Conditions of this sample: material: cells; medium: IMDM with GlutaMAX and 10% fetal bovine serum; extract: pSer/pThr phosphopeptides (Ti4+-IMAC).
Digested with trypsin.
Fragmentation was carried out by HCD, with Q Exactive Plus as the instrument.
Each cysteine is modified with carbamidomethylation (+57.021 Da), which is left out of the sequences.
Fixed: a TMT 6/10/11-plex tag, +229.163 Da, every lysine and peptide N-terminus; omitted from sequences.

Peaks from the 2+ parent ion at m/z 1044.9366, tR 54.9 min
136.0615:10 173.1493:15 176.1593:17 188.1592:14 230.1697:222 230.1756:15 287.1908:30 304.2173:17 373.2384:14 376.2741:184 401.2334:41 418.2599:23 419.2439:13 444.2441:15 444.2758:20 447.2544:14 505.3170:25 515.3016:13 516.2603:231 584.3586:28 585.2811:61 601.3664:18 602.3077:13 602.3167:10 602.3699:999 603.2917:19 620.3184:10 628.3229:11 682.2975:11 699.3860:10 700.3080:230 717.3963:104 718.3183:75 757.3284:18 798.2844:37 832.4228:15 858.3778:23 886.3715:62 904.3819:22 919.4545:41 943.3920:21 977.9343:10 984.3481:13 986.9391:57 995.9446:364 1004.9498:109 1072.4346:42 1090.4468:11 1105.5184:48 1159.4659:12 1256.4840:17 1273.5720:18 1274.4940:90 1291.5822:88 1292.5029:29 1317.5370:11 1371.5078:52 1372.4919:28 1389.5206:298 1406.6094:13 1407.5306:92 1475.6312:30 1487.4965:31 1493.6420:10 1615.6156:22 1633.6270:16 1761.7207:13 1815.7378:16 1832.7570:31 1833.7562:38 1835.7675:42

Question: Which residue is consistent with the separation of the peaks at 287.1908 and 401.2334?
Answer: It works out to 114.0426, which fits asparagine (N) (residue mass 114.0429).

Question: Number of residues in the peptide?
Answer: The peptide has 15 residues.

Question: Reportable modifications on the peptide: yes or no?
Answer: Yep: phosphorylation on S4.

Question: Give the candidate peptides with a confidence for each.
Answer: GNDS(ph)DGEGESDDPEK (0.99)

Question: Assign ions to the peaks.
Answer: y1 (376.2741), y2 (505.3170), y3 (602.3699), y4 (717.3963), y5 (832.4228), y6 (919.4545), y8 (1105.5184), y10 (1291.5822), y11 (1406.6094), b1 (287.1908), b2 (401.2334), b3 (516.2603), b5 (798.2844), b7 (984.3481), b12 (1487.4965), y3-H2O (584.3586), y4-H2O (699.3860), y10-H2O (1273.5720), y12-H3PO4 (1475.6312), b4-H3PO4 (585.2811), b5-H3PO4 (700.3080), b6-H3PO4 (757.3284), b7-H3PO4 (886.3715), b8-H3PO4 (943.3920), b9-H3PO4 (1072.4346), b10-H3PO4 (1159.4659), b11-H3PO4 (1274.4940), b12-H3PO4 (1389.5206), b14-H3PO4 (1615.6156), a2 (373.2384), prec-H3PO4 2+ (995.9446), cleaved tag (230.1697)

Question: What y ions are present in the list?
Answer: y1, y2, y3, y4, y5, y6, y8, y10 and y11.

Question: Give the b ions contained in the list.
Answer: b1, b2, b3, b5, b7 and b12.